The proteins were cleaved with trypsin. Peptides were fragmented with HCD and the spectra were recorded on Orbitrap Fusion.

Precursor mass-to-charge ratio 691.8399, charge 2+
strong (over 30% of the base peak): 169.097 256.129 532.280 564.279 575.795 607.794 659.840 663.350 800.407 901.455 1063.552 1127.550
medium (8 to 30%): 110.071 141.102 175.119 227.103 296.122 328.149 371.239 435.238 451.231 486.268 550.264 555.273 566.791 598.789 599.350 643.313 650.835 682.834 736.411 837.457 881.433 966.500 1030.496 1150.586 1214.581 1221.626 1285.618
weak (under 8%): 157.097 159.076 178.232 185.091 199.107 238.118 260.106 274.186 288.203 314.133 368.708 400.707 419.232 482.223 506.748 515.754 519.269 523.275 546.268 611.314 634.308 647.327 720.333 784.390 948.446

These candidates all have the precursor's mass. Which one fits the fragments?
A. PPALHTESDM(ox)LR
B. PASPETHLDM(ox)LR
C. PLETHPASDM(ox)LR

B - PASPETHLDM(ox)LR.

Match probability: 99%
Annotated peaks: 175.119 [y1] | 288.203 [y2] | 435.238 [y3] | 550.264 [y4] | 663.350 [y5] | 800.407 [y6] | 400.707 [y6++] | 901.455 [y7] | 451.231 [y7++] | 1030.496 [y8] | 515.754 [y8++] | 1127.550 [y9] | 564.279 [y9++] | 1214.581 [y10] | 607.794 [y10++] | 1285.618 [y11] | 643.313 [y11++] | 169.097 [b2] | 256.129 [b3] | 482.223 [b5] | 720.333 [b7] | 948.446 [b9] | 371.239 [y3-CH4SO] | 486.268 [y4-CH4SO] | 599.350 [y5-CH4SO] | 736.411 [y6-CH4SO] | 368.708 [y6-CH4SO++] | 837.457 [y7-CH4SO] | 419.232 [y7-CH4SO++] | 966.500 [y8-CH4SO] | 506.748 [y8-H2O++] | 1063.552 [y9-CH4SO] | 532.280 [y9-CH4SO++] | 555.273 [y9-H2O++] | 1150.586 [y10-CH4SO] | 575.795 [y10-CH4SO++] | 598.789 [y10-H2O++] | 1221.626 [y11-CH4SO] | 611.314 [y11-CH4SO++] | 634.308 [y11-H2O++] | 238.118 [b3-H2O] | 141.102 [a2] | 659.840 [prec-CH4SO++] | 682.834 [prec-H2O++] | 157.097 [int. SP-CO] | 159.076 [int. AS] | 185.091 [int. SP] | 199.107 [int. PE-CO] | 227.103 [int. PE] | 296.122 [int. SPE-H2O] | 314.133 [int. SPE] | 328.149 [int. PET] | 110.071 [imm. H]